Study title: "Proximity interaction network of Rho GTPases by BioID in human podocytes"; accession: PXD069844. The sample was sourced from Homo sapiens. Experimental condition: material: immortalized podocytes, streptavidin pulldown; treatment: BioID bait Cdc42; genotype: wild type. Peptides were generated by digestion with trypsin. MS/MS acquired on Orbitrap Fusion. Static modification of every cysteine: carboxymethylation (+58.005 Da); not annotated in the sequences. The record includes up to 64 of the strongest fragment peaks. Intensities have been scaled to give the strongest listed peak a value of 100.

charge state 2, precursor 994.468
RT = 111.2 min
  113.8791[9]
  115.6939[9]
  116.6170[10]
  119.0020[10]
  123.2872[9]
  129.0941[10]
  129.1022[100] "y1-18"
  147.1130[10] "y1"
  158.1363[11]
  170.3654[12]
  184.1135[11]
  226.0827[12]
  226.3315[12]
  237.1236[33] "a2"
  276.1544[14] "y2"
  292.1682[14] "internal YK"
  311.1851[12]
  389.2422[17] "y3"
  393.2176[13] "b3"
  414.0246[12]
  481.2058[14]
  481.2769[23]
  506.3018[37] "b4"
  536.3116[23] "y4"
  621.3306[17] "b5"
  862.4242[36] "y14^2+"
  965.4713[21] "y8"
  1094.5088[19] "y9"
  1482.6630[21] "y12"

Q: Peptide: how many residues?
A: It has 16 residues.

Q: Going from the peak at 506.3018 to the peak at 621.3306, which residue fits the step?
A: Here the gap is 115.0288, a match for aspartate (D) with its residue mass of 115.0269.

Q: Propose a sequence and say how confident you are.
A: TYKIDSWENAEDFLEK (prob. 0.99)

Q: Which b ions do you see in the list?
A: b3, b4 and b5.

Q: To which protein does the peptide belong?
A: Nucleolar GTP-binding protein 2 (GNL2, Q13823), residues 409 to 424.

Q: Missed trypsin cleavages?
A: Missed after K3; count 1.